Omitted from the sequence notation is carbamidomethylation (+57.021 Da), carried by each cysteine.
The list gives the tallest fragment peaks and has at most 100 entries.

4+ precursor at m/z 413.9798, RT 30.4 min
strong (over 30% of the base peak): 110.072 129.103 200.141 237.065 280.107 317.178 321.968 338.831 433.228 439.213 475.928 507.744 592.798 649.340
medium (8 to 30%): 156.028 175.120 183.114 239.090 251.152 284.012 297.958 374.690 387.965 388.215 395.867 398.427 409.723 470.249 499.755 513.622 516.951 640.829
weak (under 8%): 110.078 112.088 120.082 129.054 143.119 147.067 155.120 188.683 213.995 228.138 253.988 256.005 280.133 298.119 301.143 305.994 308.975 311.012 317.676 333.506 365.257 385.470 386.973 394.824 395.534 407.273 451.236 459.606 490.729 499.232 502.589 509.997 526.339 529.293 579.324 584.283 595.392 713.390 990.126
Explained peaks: 175.120 y1 +R | 317.178 y5(2+) | 374.690 y6(2+) +D | 439.213 y7(2+) +E | 507.744 y8(2+) +H | 338.831 y8(3+) | 592.798 y10(2+) +GI | 395.534 y10(3+) | 649.340 y11(2+) +L | 433.228 y11(3+) | 713.390 y12(2+) +K | 475.928 y12(3+) | 513.622 y13(3+) +L | 385.470 y13(4+) | 228.138 b2 +NL | 526.339 b5 +KLG | 529.293 y4-17 | 499.232 y8-17(2+) | 584.283 y10-17(2+) | 640.829 y11-17(2+) | 200.141 a2 | 409.723 p-17(4+) | 251.152 internal IH | 110.072 imm H | 112.088 imm R-17 | 395.867 y10(3+) M+1
Likeliest peptide: NLKLGIHEDSTNRR
Match probability: 99%
Error: +8.9 ppm
Backbone bonds with an ion: 10 of 13
From protein: Heat shock protein HSP 90-beta (HSP90AB1, P08238)
Location: 436-449
Organism: Homo sapiens
Measured neutral mass: 1651.890 Da
Residues whose order the peaks leave open: S10-R13

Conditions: Sampled organism(s): Homo sapiens. Proteins were subjected to digestion with trypsin. Fragmentation technique: HCD.